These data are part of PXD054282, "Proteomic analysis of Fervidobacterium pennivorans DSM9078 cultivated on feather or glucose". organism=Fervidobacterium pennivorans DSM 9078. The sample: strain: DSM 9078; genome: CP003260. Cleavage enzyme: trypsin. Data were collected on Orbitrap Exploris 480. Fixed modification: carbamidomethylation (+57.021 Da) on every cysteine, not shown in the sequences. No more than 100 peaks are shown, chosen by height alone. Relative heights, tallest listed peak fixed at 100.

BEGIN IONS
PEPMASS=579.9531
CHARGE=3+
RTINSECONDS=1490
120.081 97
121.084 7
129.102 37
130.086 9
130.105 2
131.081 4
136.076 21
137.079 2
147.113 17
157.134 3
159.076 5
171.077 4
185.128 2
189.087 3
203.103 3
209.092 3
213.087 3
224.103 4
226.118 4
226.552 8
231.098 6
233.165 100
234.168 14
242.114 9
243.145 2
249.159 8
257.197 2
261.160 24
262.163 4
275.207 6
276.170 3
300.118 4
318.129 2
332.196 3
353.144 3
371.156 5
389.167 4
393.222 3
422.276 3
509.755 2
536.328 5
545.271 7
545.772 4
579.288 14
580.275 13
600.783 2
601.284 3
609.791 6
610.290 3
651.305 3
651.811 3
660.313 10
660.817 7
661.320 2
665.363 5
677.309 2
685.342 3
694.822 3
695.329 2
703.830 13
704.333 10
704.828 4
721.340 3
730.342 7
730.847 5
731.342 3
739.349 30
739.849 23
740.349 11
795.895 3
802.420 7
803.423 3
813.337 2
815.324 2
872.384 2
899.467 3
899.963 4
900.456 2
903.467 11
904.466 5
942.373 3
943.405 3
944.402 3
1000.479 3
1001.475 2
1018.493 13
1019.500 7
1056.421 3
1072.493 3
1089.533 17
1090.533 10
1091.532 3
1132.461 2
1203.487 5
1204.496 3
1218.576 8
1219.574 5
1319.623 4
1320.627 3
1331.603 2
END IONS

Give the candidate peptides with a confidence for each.
1. FIASTEADTHENFKK, very strong

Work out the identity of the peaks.
- y1, 147.113
- y2, 275.207
- y3, 422.276
- y5, 665.363
- y6, 802.420
- y7, 903.467
- y8, 1018.493
- y8 2+, 509.755
- y9, 1089.533
- y9 2+, 545.271
- y10, 1218.576
- y10 2+, 609.791
- y11, 1319.623
- y11 2+, 660.313
- y12 2+, 703.830
- y13 2+, 739.349
- y14 2+, 795.895
- b2, 261.160
- b3, 332.196
- y1-H2O, 129.102
- y1-NH3, 130.086
- y2-H2O, 257.197
- y8-H2O, 1000.479
- y10-H2O 2+, 600.783
- y11-H2O 2+, 651.305
- y12-H2O 2+, 694.822
- y13-H2O 2+, 730.342
- a2, 233.165
- int AS-CO, 131.081
- int IA-CO, 157.134
- int AS, 159.076
- int ST-H2O, 171.077
- int IA, 185.128
- int ST, 189.087
- int TE-CO, 203.103
- int TE-H2O, 213.087
- int TE, 231.098
- int FK, 276.170
- int STE-H2O, 300.118
- int STE, 318.129
- int ASTE, 389.167
- immonium F, 120.081
- immonium F iso1, 121.084
- y1-H2O iso1, 130.105
- a2 iso1, 234.168
- b2 iso1, 262.163
- y9 2+ iso1, 545.772
- y10-H2O 2+ iso1, 601.284
- y10 2+ iso1, 610.290
- y11-H2O 2+ iso1, 651.811
- y11 2+ iso1, 660.817
- y11 2+ iso2, 661.320
- y12-H2O 2+ iso1, 695.329
- y12 2+ iso1, 704.333
- y12 2+ iso2, 704.828
- y13-H2O 2+ iso1, 730.847
- y13 2+ iso1, 739.849
- y13 2+ iso2, 740.349
- y6 iso1, 803.423
- y7 iso1, 904.466
- y8-H2O iso1, 1001.475
- y8 iso1, 1019.500
- y9 iso1, 1090.533
- y9 iso2, 1091.532
- y10 iso1, 1219.574
- y11 iso1, 1320.627

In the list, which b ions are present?
b2 and b3.

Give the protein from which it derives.
Enoyl-(Acyl-carrier-protein) reductase II (Ferpe_0889, H9UBV8), residues 198 to 212.

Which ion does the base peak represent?
Identity of m/z 233.165: a2 - the first 2 residues (FI), charge 1+, minus CO.